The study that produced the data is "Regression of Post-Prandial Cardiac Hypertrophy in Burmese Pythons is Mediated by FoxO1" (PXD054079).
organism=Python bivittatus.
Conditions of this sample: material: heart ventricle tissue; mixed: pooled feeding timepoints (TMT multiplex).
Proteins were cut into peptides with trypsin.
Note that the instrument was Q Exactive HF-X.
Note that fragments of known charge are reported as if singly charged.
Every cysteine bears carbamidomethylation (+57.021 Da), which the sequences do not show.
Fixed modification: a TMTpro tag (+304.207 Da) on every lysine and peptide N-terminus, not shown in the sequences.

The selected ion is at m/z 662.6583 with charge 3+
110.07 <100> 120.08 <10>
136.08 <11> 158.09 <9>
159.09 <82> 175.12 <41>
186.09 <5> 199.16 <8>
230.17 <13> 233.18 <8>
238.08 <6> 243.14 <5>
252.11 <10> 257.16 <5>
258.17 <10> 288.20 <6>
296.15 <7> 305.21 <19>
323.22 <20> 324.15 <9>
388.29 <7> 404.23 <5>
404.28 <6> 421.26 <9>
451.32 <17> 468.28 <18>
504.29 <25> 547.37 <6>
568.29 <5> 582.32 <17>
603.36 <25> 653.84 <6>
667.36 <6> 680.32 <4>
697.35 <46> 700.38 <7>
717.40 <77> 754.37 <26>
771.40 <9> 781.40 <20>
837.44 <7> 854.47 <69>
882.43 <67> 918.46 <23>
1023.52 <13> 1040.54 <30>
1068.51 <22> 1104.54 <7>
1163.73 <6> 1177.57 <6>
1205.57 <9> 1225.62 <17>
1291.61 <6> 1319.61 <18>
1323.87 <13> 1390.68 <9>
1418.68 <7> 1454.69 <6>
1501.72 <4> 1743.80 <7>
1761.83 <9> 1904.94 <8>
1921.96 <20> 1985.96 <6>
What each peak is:
| m/z | ion |
|---|---|
| 175.12 | y1 |
| 421.26 | y3 |
| 568.29 | y4 |
| 667.36 | y5 |
| 781.40 | y6 |
| 918.46 | y7 |
| 1104.54 | y8 |
| 468.28 | b1 |
| 582.32 | b2 |
| 697.35 | b3 |
| 754.37 | b4 |
| 882.43 | b5 |
| 1068.51 | b6 |
| 1205.57 | b7 |
| 1319.61 | b8 |
| 1418.68 | b9 |
| 158.09 | y1-NH3 |
| 257.16 | y2-NH3 |
| 404.23 | y3-NH3 |
| 504.29 | y4-CH4SO |
| 603.36 | y5-CH4SO |
| 717.40 | y6-CH4SO |
| 854.47 | y7-CH4SO |
| 1040.54 | y8-CH4SO |
| 1225.62 | y10-CH4SO |
| 1454.69 | y12-CH4SO |
| 680.32 | b3-NH3 |
| 1501.72 | b10-CH4SO |
| 1177.57 | a7 |
| 1291.61 | a8 |
| 1390.68 | a9 |
| 1985.96 | prec |
| 186.09 | GQ internal |
| 252.11 | HN internal |
| 296.15 | WH-CO internal |
| 324.15 | WH internal |
| 110.07 | imm(H) |
| 120.08 | imm(F) |
| 136.08 | imm(Y) |
| 159.09 | imm(W) |
| 305.21 | tag ion |
Sequence: YNDGQWHNVM[+15.9949]FVR - 99%
Calculated monoisotopic mass: 1984.9539 Da; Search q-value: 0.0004; From protein: Laminin subunit alpha-4 (LAMA4, A0A9F2R0Q6); Protein's organism: Python bivittatus; Neutral mass: 1984.953 Da